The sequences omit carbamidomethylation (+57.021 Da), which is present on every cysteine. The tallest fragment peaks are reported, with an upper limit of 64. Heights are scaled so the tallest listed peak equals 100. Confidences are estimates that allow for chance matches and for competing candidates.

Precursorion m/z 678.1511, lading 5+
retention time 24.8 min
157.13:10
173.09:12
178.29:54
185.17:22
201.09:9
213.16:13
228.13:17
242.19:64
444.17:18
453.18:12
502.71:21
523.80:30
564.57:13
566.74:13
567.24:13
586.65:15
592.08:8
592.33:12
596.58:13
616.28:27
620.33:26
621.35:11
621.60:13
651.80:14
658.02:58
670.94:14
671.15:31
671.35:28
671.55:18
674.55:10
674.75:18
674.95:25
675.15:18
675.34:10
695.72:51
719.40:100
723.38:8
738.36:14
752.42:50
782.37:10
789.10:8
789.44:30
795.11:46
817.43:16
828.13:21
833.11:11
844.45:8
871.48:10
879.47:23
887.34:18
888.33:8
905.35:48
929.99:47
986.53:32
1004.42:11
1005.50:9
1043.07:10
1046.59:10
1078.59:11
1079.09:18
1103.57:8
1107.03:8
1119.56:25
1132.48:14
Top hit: no peptide assigned
Neutral mass: 3385.719 Da

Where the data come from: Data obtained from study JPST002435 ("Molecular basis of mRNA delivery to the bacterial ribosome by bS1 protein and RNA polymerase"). Organism(s): Escherichia coli. Sample details: fraction: peptide SEC fraction 6. The protease here was trypsin. The instrument was Orbitrap Fusion Lumos, and the fragmentation method was HCD.